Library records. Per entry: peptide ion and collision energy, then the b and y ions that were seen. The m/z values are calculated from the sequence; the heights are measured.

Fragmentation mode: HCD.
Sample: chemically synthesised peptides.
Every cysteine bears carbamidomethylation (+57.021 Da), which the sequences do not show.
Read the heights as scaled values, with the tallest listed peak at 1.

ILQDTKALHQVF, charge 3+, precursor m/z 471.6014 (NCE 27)
x=650.356 y=1.00 "y11++"
x=593.814 y=0.71 "y10++"
x=166.086 y=0.62 "y1"
x=227.175 y=0.37 "b2"
x=472.272 y=0.33 "y8++"
x=574.825 y=0.19 "b10++"
x=530.272 y=0.18 "y4"
x=265.155 y=0.16 "y2"
x=529.785 y=0.13 "y9++"
x=714.393 y=0.12 "y6"
x=1058.563 y=0.12 "y9"
x=510.795 y=0.09 "b9++"
x=393.213 y=0.08 "y3"
x=470.261 y=0.08 "b4"
x=624.359 y=0.07 "b11++"
x=770.441 y=0.05 "b7"
x=943.536 y=0.05 "y8"
x=355.234 y=0.04 "b3"
x=421.748 y=0.04 "y7++"
x=643.356 y=0.04 "y5"
x=842.488 y=0.04 "y7"
x=322.182 y=0.02 "y5++"
x=883.525 y=0.02 "b8"

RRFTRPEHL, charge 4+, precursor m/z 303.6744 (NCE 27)
x=315.179 y=1.00 "b7+++"
x=360.865 y=0.92 "b8+++"
x=472.265 y=0.71 "b7++"
x=132.102 y=0.27 "y1"
x=157.108 y=0.05 "b2++"
x=239.814 y=0.05 "b5+++"
x=272.165 y=0.04 "b6+++"
x=352.530 y=0.04 "y8+++"
x=359.217 y=0.04 "b5++"
x=376.706 y=0.04 "y6++"
x=407.743 y=0.04 "b6++"
x=269.161 y=0.03 "y2"
x=281.166 y=0.03 "b4++"
x=326.182 y=0.02 "y5++"
x=495.256 y=0.02 "y4"
x=248.132 y=0.01 "y4++"

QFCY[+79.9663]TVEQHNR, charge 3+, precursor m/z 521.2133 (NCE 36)
x=683.322 y=1.00 "y5"
x=554.279 y=0.71 "y4"
x=175.119 y=0.69 "y1"
x=426.221 y=0.65 "y3"
x=289.162 y=0.44 "y2"
x=782.390 y=0.33 "y6"
x=883.438 y=0.25 "y7"
x=442.223 y=0.17 "y7++"
x=643.753 y=0.10 "y9++"
x=213.614 y=0.09 "y3++"
x=391.699 y=0.08 "y6++"
x=563.737 y=0.08 "y8++"
x=342.165 y=0.05 "y5++"

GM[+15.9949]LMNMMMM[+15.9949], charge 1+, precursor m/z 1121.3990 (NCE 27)
x=694.272 y=1.00 "b6"
x=297.094 y=0.97 "y2"
x=318.148 y=0.86 "b3"
x=428.134 y=0.78 "y3"
x=563.232 y=0.44 "b5"
x=673.218 y=0.43 "y5"
x=559.175 y=0.41 "y4"
x=205.064 y=0.38 "b2"
x=449.189 y=0.28 "b4"
x=825.313 y=0.25 "b7"
x=166.053 y=0.24 "y1"

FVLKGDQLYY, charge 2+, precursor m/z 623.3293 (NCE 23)
x=901.514 y=1.00 "b8"
x=345.145 y=0.37 "y2"
x=1064.578 y=0.30 "b9"
x=182.081 y=0.24 "y1"
x=788.430 y=0.18 "b7"
x=999.515 y=0.18 "y8"
x=451.261 y=0.15 "b8++"
x=532.792 y=0.15 "b9++"
x=247.144 y=0.11 "b2"
x=394.719 y=0.04 "b7++"
x=886.430 y=0.04 "y7"
x=360.228 y=0.02 "b3"
x=458.229 y=0.02 "y3"
x=488.323 y=0.02 "b4"
x=660.372 y=0.01 "b6"

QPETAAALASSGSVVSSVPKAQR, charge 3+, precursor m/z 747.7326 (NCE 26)
x=730.397 y=1.00 "y15++"
x=857.976 y=1.00 "y18++"
x=822.457 y=0.88 "y17++"
x=786.939 y=0.79 "y16++"
x=694.878 y=0.52 "y14++"
x=599.362 y=0.48 "y5"
x=872.495 y=0.39 "y8"
x=893.495 y=0.33 "y19++"
x=971.563 y=0.30 "y9"
x=651.362 y=0.15 "y13++"
x=785.463 y=0.15 "y7"
x=607.846 y=0.12 "y12++"
x=944.018 y=0.12 "y20++"
x=436.751 y=0.09 "y8++"
x=486.285 y=0.09 "y9++"
x=698.431 y=0.09 "y6"
x=1008.540 y=0.09 "y21++"
x=1070.632 y=0.06 "y10"
x=300.185 y=0.03 "y5++"
x=579.336 y=0.03 "y11++"

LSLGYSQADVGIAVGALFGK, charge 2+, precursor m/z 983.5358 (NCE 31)
x=932.556 y=1.00 "y10"
x=592.345 y=0.84 "y6"
x=762.451 y=0.67 "y8"
x=351.203 y=0.53 "y3"
x=1217.689 y=0.53 "y13"
x=1146.652 y=0.49 "y12"
x=1432.779 y=0.45 "y15"
x=691.414 y=0.41 "y7"
x=464.287 y=0.36 "y4"
x=204.134 y=0.35 "y2"
x=1031.625 y=0.32 "y11"
x=201.123 y=0.23 "b2"
x=1345.747 y=0.19 "y14"
x=371.229 y=0.17 "b4"
x=535.324 y=0.12 "y5"
x=875.535 y=0.12 "y9"
x=534.292 y=0.09 "b5"
x=820.420 y=0.07 "b8"
x=147.113 y=0.05 "y1"
x=749.383 y=0.05 "b7"
x=935.447 y=0.05 "b9"
x=621.324 y=0.04 "b6"
x=1091.537 y=0.04 "b11"
x=1652.864 y=0.04 "y17"

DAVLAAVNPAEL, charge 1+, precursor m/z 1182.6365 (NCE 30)
x=541.298 y=1.00 "b6"
x=470.261 y=0.56 "b5"
x=429.234 y=0.50 "y4"
x=286.140 y=0.41 "b3"
x=399.224 y=0.29 "b4"
x=640.366 y=0.25 "b7"
x=543.277 y=0.21 "y5"
x=187.071 y=0.06 "b2"
x=754.409 y=0.05 "b8"
x=261.145 y=0.04 "y2"
x=332.182 y=0.03 "y3"
x=851.462 y=0.02 "b9"